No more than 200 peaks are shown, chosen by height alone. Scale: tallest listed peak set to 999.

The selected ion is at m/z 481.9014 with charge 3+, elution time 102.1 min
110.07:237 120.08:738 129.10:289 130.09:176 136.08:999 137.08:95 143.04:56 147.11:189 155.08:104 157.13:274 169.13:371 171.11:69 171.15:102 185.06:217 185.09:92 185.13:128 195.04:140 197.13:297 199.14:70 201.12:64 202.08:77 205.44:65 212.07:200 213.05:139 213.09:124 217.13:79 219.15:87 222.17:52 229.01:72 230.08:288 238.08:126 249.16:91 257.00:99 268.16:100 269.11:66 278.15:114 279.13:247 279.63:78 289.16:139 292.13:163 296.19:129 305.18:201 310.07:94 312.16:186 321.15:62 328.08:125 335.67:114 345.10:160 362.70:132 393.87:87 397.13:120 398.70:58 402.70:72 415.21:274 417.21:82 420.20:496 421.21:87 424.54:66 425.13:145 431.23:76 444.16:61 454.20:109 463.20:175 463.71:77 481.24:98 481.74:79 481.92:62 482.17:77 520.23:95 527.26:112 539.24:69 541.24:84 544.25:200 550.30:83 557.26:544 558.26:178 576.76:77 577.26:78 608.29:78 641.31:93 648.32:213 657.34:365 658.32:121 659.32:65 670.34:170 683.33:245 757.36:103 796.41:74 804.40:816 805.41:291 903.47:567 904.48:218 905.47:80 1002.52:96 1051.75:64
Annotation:
| m/z | ion |
|---|---|
| 147.11 | y1 +K |
| 278.15 | y2 +M |
| 415.21 | y3 +H |
| 544.25 | y4 +E |
| 657.34 | y5 +L |
| 804.40 | y6 +F |
| 402.70 | y6 2+ |
| 903.47 | y7 +V |
| 550.30 | y9 2+ +PV |
| 230.08 | b2 +DN |
| 345.10 | b3 +D |
| 129.10 | y1-H2O |
| 130.09 | y1-NH3 |
| 212.07 | b2-H2O |
| 213.05 | b2-NH3 |
| 328.08 | b3-NH3 |
| 425.13 | b4-NH3 |
| 202.08 | a2 |
| 296.19 | int. PVV |
| 312.16 | int. DPV |
| 527.26 | int. FLEH |
| 110.07 | Imm-H |
| 120.08 | Imm-F |
| 805.41 | y6 iso1 |
| 904.48 | y7 iso1 |
Leading candidate: DNDPVVFLEHMK (confidence 99%)
Modifications: none | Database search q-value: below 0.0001 | Species: Bacillus atrophaeus | Neutral mass: 1442.682 Da | Order taken from the database: D1-N2, P4-V5

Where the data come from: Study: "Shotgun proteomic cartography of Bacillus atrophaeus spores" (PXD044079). Taxonomy: Bacillus atrophaeus ATCC 9372. Sample conditions: strain: ATCC 9372; material: spores; extract: SDS-PAGE single band, trypsin digest. The proteins had been digested by trypsin. Which instrument? Q Exactive HF.